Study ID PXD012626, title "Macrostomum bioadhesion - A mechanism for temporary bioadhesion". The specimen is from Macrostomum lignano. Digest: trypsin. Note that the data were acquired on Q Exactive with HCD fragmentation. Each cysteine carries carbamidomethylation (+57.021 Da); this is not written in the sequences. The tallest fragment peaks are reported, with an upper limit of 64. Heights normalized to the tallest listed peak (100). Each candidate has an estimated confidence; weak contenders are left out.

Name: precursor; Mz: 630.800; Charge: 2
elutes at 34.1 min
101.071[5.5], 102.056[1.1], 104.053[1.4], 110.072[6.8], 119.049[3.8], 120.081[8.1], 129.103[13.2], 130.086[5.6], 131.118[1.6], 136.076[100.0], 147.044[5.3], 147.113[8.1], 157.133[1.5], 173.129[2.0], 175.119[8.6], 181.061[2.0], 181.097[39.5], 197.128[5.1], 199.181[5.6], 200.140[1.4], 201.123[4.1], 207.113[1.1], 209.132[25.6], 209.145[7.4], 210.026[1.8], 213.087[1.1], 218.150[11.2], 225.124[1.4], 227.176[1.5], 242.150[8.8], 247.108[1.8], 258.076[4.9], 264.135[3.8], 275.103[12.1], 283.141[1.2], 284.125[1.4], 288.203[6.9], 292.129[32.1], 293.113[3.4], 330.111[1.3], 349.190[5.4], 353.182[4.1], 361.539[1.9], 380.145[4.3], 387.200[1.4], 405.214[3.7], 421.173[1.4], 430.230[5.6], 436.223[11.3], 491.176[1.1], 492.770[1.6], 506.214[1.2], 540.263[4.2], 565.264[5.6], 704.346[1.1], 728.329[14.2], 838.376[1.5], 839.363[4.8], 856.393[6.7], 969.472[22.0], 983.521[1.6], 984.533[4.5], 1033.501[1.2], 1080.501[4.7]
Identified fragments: 101.071 Q immonium, 102.056 E immonium, 104.053 M immonium, 129.103 y1-H2O, 130.086 y1-NH3, 136.076 Y immonium, 147.113 y1, 200.140 y2-H2O, 201.123 y2-NH3, 218.150 y2, 242.150 internal-QL, 264.135 a2, 275.103 b2-NH3, 292.129 b2, 293.113 internal-YE, 349.190 y3, 380.145 internal-YES, 387.200 b3-H2O, 405.214 b3, 421.173 internal-QYE, 436.223 y4, 540.263 y9-H2O++, 565.264 y5, 728.329 y6, 838.376 y7-H2O, 839.363 y7-NH3, 856.393 y7, 969.472 y8, 1080.501 y9-NH3
Peptide matches:
  YQLQYESMAK 99%
Chemical formula: C56H85N13O18S
Monoisotopic mass: 1259.5856 Da
Explained intensity: 64%
Backbone bonds with an ion: 8 of 9
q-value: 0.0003
Measured neutral mass: 1259.585 Da
Residues whose order the peaks leave open: Y1-Q2